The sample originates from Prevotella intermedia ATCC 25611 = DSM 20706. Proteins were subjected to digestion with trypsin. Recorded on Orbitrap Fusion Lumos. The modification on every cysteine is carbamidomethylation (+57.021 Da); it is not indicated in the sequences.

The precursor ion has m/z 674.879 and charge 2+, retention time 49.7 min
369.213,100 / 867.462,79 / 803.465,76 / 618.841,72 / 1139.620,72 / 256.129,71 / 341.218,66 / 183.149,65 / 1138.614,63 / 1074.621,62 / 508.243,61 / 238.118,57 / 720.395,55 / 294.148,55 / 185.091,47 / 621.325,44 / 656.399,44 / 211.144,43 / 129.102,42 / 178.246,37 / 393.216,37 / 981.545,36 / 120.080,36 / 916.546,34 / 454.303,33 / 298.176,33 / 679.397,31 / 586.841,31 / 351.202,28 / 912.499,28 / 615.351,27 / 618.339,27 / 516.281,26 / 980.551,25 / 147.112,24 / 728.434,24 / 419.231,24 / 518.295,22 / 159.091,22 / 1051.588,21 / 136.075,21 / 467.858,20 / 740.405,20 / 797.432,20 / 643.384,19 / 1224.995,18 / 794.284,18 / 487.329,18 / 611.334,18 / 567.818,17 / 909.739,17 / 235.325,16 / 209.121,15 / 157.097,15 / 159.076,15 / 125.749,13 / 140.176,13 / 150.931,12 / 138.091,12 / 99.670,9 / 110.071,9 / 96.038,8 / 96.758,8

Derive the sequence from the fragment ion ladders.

The uncharged mass of the precursor at m/z 674.879 (2+) is 1347.743 Da.

From a start of water plus a proton (19.018), the y ions read from the C-terminal end:
y1 147.112: +128.094 = K
y2 294.148: +147.036 = M(+15.99)
y3 393.216: +99.068 = V
y4 508.243: +115.027 = D
y5 621.325: +113.082 = L/I
y6 720.395: +99.070 = V
y7 867.462: +147.067 = F
y8 980.551: +113.089 = L/I
y9 1051.588: +71.037 = A
y10 1138.614: +87.026 = S
What is left from the last y ion to MH+: 210.14 = perhaps L/I + P (order unknown)

b ladder as read from the N-terminus, with a proton (1.007) as the base:
b2 211.144: +210.137 = perhaps L/I + P (order unknown)
b3 298.176: +87.032 = S
b4 369.213: +71.037 = A
b 728.434: +359.221 = a gap of unknown composition

Together the steps give <210.137>SALFVLDVM(+15.99)K, with each open stretch written as its mass. Read L as L or I.

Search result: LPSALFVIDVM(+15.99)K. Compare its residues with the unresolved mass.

210.137 Da is LP, whose residues add up to 210.137.
Whole peptide: calculated 1347.747 Da, measured 1347.743.

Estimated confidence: 99%
Peak identities: 147.112 -> y1, 294.148 -> y2, 393.216 -> y3, 508.243 -> y4, 621.325 -> y5, 720.395 -> y6, 867.462 -> y7, 980.551 -> y8, 1051.588 -> y9, 1138.614 -> y10, 618.339 -> y11++, 211.144 -> b2, 298.176 -> b3, 369.213 -> b4, 728.434 -> b7, 129.102 -> y1-H2O, 656.399 -> y6-CH4SO, 803.465 -> y7-CH4SO, 916.546 -> y8-CH4SO, 1074.621 -> y10-CH4SO, 351.202 -> b4-H2O, 183.149 -> a2, 341.218 -> a4, 238.118 -> internal PSA-H2O, 256.129 -> internal PSA, 419.231 -> internal SALF, 516.281 -> internal PSALF, 615.351 -> internal PSALFV, 120.080 -> imm. F, 1139.620 -> y10 13C